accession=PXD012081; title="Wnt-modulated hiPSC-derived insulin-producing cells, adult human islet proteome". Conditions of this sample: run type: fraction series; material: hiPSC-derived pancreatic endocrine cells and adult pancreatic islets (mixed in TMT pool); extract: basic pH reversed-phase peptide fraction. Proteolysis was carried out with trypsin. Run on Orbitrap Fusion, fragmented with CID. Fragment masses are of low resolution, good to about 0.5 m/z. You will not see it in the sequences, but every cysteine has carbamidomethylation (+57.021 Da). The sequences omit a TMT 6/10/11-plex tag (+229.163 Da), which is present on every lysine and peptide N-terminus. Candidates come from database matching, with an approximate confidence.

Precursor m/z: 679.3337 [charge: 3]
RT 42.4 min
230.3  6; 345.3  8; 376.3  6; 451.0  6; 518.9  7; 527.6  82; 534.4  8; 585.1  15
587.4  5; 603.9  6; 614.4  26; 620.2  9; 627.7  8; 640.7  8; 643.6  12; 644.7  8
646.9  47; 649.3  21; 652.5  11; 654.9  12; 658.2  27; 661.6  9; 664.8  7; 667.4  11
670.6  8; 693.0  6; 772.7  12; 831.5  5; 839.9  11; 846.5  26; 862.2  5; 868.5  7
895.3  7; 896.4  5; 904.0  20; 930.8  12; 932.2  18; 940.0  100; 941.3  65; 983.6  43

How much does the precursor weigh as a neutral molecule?
2034.979 Da, obtained as 3 × (m/z − 1.00728).

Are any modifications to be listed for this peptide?
No, none.

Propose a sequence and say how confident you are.
DFCSEDCCKK
Certainty: confident, 99%

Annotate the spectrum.
m/z 345.3: b1
m/z 376.3: y1
m/z 527.6: y4++
m/z 585.1: y5++
m/z 640.7: y6-H2O++
m/z 643.6: b8-H2O++
m/z 649.3: y6++
m/z 652.5: b3 or b8++
m/z 693.0: y7++
m/z 846.5: y9++
m/z 868.5: b5
m/z 983.6: b6

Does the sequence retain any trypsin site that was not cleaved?
1: after K9.